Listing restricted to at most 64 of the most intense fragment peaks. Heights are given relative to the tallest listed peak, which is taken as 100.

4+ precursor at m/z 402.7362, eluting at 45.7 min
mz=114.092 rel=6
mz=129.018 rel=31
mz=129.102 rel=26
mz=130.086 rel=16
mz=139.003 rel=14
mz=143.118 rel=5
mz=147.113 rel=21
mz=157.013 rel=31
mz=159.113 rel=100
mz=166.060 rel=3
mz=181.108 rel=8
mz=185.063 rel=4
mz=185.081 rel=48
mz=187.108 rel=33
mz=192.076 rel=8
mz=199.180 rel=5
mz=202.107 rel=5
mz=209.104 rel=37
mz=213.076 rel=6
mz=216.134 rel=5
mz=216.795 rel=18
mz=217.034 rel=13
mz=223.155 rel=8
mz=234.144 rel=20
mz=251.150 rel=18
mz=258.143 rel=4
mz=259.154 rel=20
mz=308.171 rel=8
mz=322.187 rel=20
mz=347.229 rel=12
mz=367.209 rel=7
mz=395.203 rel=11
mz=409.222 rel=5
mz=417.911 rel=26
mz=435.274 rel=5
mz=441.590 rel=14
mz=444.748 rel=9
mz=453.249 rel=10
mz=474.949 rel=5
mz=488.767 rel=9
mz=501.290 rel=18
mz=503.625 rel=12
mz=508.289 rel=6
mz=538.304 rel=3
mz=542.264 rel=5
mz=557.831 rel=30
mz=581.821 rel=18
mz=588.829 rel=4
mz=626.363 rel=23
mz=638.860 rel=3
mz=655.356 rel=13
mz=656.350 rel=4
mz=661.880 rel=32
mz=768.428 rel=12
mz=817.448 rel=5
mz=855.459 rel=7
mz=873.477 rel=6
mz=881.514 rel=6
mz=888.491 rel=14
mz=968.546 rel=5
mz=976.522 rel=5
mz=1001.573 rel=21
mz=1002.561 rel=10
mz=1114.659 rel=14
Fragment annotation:
y1-18	129.102
y1-17	130.086
y1	147.113
a2	159.113
int AH-28	181.108
b2	187.108
int AH	209.104
y2-18	216.134
int HL-28	223.155
y2	234.144
int HL	251.150
int SVA	258.143
int VAH	308.171
int AHL	322.187
y3	347.229
int SVAH	395.203
y11^3+	417.911
int AHLL	435.274
y12^3+	441.590
y8^2+	444.748
y9^2+	501.290
y14^3+	503.625
y10^2+	557.831
y11^2+	626.363
y12^2+	661.880
y7	817.448
y8	888.491
y9	1001.573
y10	1114.659
Leading candidate: VSVAHLLAARQDLSK - confident
Modifications: none; Theoretical neutral mass: 1606.9155 Da; Precursor mass error: +0.1 ppm; From protein: Protein FAM98A (Fam98a, Q3TJZ6); Location: 263-277; Precursor neutral mass: 1606.916 Da

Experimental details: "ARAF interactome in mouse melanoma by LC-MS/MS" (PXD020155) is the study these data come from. The sample was prepared from Mus musculus. The sample: strain: NRAS-mutated mouse melanoma cells; material: cultured melanoma cells; medium: HAM F-12 with 10% fetal bovine serum; extract: anti-ARAF immunoprecipitation, on-bead tryptic digest. Proteins were digested with trypsin. The fragmentation method was HCD, and the measurements were made on Q Exactive HF-X.